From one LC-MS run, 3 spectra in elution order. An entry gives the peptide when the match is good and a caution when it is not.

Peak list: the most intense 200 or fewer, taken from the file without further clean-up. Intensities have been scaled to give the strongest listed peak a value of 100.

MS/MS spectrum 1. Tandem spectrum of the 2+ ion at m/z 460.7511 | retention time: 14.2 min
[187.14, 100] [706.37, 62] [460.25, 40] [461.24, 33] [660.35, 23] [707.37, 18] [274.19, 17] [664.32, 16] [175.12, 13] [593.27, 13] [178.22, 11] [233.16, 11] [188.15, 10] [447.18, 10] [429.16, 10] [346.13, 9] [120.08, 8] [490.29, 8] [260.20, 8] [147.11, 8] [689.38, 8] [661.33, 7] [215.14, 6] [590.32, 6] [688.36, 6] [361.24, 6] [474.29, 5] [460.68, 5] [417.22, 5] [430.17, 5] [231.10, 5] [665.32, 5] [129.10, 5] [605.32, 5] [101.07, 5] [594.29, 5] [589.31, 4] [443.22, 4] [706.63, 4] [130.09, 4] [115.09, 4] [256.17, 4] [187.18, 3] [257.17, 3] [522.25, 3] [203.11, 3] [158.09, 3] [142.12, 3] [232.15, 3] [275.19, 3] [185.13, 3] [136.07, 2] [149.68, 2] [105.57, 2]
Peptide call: TITDETLK [95%]
Molecular formula: C39H69N9O16
Backbone bonds with an ion: 6 of 7
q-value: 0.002
Peak annotations:
* 129.10 = y1-H2O+
* 130.09 = y1-NH3+
* 147.11 = y1+
* 187.14 = a2+
* 188.15 = a2+ iso1
* 215.14 = b2+
* 231.10 = int. ET
* 260.20 = y2+
* 346.13 = int. TDE
* 361.24 = y3+
* 490.29 = y4+
* 605.32 = y5+
* 688.36 = y6-H2O+
* 706.37 = y6+
* 707.37 = y6+ iso1

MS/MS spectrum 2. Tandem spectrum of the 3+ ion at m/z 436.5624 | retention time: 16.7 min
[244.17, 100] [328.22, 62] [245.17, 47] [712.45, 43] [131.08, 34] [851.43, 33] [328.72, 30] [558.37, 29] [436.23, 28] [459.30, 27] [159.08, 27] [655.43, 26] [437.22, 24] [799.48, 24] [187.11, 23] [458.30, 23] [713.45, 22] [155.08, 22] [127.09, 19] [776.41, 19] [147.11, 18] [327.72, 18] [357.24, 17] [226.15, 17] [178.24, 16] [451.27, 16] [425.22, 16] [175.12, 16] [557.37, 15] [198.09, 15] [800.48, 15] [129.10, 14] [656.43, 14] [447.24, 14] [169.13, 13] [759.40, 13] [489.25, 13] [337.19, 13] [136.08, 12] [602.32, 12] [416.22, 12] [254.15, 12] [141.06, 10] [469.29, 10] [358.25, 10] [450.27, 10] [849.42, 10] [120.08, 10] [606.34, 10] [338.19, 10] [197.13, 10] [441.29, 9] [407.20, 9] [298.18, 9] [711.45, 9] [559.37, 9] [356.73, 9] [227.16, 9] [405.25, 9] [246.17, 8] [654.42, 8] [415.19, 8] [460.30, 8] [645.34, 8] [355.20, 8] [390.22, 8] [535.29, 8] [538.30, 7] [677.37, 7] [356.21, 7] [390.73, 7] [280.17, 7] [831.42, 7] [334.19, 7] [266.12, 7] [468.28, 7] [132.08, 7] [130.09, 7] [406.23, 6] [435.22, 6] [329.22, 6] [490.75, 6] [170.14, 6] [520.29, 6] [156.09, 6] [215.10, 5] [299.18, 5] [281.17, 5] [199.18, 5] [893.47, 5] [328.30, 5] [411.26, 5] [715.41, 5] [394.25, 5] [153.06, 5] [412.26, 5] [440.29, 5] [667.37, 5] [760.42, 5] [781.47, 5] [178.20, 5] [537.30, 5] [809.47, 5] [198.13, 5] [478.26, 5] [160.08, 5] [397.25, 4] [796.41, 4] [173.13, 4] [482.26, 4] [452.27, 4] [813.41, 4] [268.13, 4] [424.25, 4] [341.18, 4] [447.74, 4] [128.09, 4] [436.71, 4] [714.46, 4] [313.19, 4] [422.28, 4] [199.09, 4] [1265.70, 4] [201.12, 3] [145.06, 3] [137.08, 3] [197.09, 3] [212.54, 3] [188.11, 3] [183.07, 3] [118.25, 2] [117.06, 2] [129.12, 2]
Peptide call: DVLSPENHQLR [80%]
Peak annotations:
* 175.12 = y1+
* 187.11 = a2+
* 197.09 = b2-H2O+
* 215.10 = b2+
* 334.19 = y5++
* 447.24 = y7++
* 447.74 = y7++ iso1
* 490.75 = y8++
* 667.37 = y5+
* 796.41 = y6+
* 893.47 = y7+

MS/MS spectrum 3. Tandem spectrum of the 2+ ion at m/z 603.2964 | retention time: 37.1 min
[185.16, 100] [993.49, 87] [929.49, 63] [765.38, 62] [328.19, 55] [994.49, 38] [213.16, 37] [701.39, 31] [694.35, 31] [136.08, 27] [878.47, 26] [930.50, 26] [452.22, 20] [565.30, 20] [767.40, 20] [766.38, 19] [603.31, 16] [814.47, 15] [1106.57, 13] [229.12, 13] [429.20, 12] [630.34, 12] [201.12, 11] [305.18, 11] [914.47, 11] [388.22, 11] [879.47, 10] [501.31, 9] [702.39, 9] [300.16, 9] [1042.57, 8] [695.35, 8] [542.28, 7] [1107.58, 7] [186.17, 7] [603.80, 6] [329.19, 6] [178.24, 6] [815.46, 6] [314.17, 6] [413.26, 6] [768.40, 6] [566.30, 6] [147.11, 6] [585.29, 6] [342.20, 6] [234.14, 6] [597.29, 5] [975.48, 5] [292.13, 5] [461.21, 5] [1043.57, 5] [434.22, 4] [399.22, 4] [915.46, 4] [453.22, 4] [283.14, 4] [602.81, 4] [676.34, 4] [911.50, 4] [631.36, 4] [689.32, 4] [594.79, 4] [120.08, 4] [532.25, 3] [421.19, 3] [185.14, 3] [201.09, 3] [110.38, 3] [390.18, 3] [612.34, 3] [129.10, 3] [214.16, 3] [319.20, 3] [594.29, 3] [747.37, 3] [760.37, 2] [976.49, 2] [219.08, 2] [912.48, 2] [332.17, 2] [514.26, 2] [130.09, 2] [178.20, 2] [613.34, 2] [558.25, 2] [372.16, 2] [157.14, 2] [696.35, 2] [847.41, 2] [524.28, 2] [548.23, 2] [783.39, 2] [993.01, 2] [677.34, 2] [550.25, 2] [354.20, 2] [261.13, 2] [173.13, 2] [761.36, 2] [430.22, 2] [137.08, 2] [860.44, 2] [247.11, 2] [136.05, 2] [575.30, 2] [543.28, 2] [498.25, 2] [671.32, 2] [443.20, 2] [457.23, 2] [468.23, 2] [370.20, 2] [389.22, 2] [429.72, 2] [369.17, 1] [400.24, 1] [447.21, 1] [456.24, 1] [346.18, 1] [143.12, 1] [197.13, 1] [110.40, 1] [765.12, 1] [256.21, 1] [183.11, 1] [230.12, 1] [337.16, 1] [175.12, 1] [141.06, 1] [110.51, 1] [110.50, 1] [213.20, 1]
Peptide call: GAYFGLYDTAK [80%]
Peak annotations:
* 120.08 = immonium F
* 129.10 = y1-H2O+
* 130.09 = y1-NH3+
* 136.08 = immonium Y
* 137.08 = immonium Y iso1
* 147.11 = y1+
* 201.12 = y2-NH3+
* 292.13 = b3+
* 319.20 = y3+
* 421.19 = b4-H2O+
* 434.22 = y4+
* 594.29 = precursor-H2O++
* 594.79 = precursor-NH3++
* 597.29 = y5+
* 767.40 = y7+
* 768.40 = y7+ iso1
* 914.47 = y8+

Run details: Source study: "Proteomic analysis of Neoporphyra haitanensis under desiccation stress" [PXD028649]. Sample organism: Pyropia haitanensis. Recorded for this sample: material: thalli; treatment: desiccation to 5% relative water content. Protease: trypsin. Instrument and fragmentation method: Orbitrap Fusion Lumos, HCD.